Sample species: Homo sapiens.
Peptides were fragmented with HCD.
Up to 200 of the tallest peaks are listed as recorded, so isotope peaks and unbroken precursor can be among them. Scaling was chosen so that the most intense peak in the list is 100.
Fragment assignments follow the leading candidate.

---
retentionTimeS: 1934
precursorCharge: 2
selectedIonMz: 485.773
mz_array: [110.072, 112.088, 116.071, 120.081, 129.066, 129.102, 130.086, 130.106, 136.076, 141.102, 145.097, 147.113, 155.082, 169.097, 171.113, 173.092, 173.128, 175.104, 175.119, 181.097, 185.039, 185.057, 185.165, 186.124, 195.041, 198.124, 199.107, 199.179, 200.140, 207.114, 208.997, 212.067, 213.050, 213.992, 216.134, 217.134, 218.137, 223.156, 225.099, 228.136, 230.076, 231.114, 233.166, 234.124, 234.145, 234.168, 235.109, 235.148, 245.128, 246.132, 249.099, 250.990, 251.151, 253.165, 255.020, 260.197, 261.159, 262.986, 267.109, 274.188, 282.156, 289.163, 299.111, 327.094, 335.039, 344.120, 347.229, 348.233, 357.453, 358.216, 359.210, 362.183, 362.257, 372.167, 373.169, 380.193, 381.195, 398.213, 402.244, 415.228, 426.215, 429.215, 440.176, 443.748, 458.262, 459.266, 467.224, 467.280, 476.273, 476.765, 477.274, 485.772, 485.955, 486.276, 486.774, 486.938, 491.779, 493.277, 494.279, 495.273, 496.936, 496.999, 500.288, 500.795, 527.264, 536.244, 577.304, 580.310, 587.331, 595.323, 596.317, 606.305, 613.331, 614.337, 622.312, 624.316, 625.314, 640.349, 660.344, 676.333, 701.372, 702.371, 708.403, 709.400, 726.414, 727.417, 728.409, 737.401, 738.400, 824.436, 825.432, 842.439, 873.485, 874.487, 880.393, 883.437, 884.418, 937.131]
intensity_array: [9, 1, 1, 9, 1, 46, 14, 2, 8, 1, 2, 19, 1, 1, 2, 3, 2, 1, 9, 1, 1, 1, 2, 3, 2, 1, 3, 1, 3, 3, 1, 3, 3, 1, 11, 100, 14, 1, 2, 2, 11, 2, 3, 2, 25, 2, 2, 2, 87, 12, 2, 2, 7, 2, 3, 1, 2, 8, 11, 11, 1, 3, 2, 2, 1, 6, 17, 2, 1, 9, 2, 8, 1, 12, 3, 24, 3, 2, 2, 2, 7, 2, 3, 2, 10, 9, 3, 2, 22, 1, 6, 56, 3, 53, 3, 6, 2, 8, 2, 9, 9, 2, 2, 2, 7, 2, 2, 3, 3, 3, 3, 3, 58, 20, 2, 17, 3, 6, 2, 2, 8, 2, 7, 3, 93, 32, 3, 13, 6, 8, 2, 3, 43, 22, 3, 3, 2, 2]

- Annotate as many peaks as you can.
  147.113 (y(1) +K), 234.145 (y(2) +S), 347.229 (y(3) +I), 476.273 (y(4) +E), 613.331 (y(5) +H), 726.414 (y(6) +I), 873.485 (y(7) +F), 245.128 (b(2) +PF), 358.216 (b(3) +I), 495.273 (b(4) +H), 624.316 (b(5) +E), 737.401 (b(6) +I), 824.436 (b(7) +S), 129.102 (y(1)-H2O), 130.086 (y(1)-NH3), 216.134 (y(2)-H2O), 458.262 (y(4)-H2O), 595.323 (y(5)-H2O), 708.403 (y(6)-H2O), 606.305 (b(5)-H2O), 217.134 (a(2)), 467.280 (a(4)), 596.317 (a(5)), 476.765 (precursor-H2O++), 485.772 (precursor++), 223.156 (int. IH-CO), 233.166 (int. FI-CO), 249.099 (int. HE-H2O), 251.151 (int. IH), 261.159 (int. FI), 267.109 (int. HE), 362.183 (int. IHE-H2O), 380.193 (int. IHE), 467.224 (int. HEIS), 493.277 (int. IHEI), 527.264 (int. FIHE), 110.072 (immonium H), 120.081 (immonium F), 130.106 (y(1)-H2O 13C), 218.137 (a(2) 13C), 235.148 (y(2) 13C), 246.132 (b(2) 13C), 348.233 (y(3) 13C), 381.195 (int. IHE 13C), 477.274 (y(4) 13C), 486.276 (precursor++ 13C), 486.774 (precursor++ 13C2), 494.279 (int. IHEI 13C), 614.337 (y(5) 13C), 625.314 (b(5) 13C), 709.400 (y(6)-H2O 13C), 727.417 (y(6) 13C), 738.400 (b(6) 13C), 825.432 (b(7) 13C), 874.487 (y(7) 13C)

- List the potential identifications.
  PFIHEISK
ID confidence: 99%

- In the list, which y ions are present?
  y1, y2, y3, y4, y5, y6 and y7.

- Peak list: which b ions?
  b2, b3, b4, b5, b6 and b7.

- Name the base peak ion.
  It is a(2) at m/z 217.134: the first 2 residues (PF), charge 1+, minus CO.

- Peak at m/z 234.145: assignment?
  m/z 234.145 is identified as y(2), representing the last 2 residues (SK), charge 1+.